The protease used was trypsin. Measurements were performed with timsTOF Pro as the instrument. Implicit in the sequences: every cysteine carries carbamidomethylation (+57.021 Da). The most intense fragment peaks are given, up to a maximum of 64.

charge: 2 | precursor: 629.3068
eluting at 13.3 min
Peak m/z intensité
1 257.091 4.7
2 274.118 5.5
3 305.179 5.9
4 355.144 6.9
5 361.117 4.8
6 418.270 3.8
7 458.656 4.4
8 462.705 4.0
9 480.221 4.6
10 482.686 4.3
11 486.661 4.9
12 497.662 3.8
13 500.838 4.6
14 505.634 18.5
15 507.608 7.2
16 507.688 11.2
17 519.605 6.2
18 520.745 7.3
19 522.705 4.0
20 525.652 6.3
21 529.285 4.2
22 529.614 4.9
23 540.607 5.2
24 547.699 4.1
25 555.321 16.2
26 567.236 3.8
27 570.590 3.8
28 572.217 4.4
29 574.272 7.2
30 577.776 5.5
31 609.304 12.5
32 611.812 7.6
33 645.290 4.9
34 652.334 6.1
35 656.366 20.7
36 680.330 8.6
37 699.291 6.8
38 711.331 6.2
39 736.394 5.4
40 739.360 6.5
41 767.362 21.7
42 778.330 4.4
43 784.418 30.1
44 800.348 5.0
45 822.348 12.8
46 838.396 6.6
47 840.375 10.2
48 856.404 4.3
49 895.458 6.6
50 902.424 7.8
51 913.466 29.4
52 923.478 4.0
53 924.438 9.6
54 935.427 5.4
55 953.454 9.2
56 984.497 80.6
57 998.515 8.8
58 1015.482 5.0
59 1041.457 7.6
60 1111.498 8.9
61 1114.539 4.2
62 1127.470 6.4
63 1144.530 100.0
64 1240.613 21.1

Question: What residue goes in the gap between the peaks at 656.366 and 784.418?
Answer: The residue mass of glutamine (Q) is 128.059, which matches the gap of 128.052.

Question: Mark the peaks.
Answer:
305.179	y3
418.270	y4
555.321	y5
656.366	y6
784.418	y7
913.466	y8
984.497	y9
1144.530	y10
274.118	b2
840.375	b7
953.454	b8
520.745	b9++
1111.498	b10
895.458	y8-H2O
822.348	b7-H2O
935.427	b8-H2O
361.117	internal CAE

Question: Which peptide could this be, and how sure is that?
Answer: LCAEQTHLSAK [confident]

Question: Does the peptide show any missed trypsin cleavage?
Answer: None.